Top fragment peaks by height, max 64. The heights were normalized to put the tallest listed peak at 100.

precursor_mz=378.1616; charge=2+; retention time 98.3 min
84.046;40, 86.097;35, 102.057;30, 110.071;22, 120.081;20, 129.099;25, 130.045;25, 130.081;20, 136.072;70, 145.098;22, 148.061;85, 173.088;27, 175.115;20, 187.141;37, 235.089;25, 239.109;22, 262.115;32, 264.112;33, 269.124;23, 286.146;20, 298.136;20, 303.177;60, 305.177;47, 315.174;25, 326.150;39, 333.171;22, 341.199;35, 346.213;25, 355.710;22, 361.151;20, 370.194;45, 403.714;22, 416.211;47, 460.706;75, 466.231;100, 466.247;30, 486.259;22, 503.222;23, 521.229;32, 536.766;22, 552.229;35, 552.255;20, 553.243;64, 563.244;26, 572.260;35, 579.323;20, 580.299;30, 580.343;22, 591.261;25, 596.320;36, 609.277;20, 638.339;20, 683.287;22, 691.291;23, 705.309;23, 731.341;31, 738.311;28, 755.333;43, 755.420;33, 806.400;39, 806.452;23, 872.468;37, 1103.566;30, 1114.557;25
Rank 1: TAFNSSE
Confidence: likely, 75%
Observed mass: 754.309 Da
Marked peaks: 84.046: imm E-18 | 120.081: imm F | 145.098: a2 | 148.061: y1 | 235.089: y2 | 503.222: b5-18 | 521.229: b5

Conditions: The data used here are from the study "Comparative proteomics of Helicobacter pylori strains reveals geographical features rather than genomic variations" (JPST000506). Sample conditions: organism: Helicobacter pylori. Proteolytic enzyme: trypsin.